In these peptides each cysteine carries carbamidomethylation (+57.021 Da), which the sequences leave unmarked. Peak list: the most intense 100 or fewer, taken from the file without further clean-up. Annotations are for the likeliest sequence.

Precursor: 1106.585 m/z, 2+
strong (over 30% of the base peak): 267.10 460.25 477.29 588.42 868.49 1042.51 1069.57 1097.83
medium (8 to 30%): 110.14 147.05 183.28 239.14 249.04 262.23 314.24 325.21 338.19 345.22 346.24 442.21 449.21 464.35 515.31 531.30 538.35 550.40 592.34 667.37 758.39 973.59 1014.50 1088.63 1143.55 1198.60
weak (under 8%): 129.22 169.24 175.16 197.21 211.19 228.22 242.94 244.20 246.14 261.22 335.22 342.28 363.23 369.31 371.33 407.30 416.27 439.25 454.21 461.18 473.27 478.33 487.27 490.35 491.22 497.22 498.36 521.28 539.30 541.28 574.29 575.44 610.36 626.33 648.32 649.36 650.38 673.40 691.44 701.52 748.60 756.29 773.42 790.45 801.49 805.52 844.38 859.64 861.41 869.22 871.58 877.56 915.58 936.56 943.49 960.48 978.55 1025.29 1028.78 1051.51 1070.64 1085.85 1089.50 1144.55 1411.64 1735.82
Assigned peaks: 147.05 (y1 +K) | 262.23 (y2 +D) | 363.23 (y3 +T) | 460.25 (y4 +P) | 531.30 (y5 +A) | 588.42 (y6 +G) | 701.52 (y7 +I) | 758.39 (y8 +G) | 871.58 (y9 +L) | 1069.57 (y11 +PT) | 1198.60 (y12 +E) | 649.36 (y13++ +V) | 868.49 (y17++) | 973.59 (y19++ +PI) | 267.10 (b2 +HE) | 477.29 (b4 +PI) | 574.29 (b5 +P) | 673.40 (b6 +V) | 801.49 (b7 +Q) | 915.58 (b8 +N) | 1014.50 (b9 +V) | 1143.55 (b10 +E) | 244.20 (y2-H2O) | 345.22 (y3-H2O) | 442.21 (y4-H2O) | 1051.51 (y11-H2O) | 249.04 (b2-H2O) | 239.14 (a2) | 449.21 (a4) | 773.42 (a7) | 1097.83 (parent-H2O++) | 461.18 (y4 isotope) | 478.33 (b4 isotope) | 1070.64 (y11 isotope) | 1144.55 (b10 isotope)
Candidates:
1) HEPIPVQNVEPTLGIGAPTDK	almost certain, 99%
Mods: none; Calculated mass: 2211.1535 Da; Share of listed intensity explained: 56%; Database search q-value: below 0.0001

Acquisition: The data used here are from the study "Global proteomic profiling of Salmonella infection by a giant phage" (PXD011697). Conditions of this sample: organism: Salmonella enterica serovar Typhimurium; material: cells; medium: M9CA medium with glucose. Enzyme used for proteolysis: trypsin. The peptides were measured on Orbitrap Fusion Lumos. Fragment tolerance: 0.5 m/z.